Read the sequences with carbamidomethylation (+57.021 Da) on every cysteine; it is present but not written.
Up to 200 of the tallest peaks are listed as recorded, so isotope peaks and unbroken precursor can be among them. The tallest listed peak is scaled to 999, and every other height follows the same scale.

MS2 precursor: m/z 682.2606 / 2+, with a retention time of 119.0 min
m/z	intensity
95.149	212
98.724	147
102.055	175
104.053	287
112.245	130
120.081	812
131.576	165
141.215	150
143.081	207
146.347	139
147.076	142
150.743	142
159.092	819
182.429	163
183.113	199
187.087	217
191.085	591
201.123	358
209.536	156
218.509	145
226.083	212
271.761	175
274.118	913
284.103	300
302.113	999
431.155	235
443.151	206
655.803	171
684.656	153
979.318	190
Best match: none found

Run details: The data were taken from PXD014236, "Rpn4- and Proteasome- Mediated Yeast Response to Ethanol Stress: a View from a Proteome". This one is from Saccharomyces cerevisiae. The sample: medium: YPD. Proteins were cut into peptides with trypsin. The instrument in this experiment was Q Exactive HF.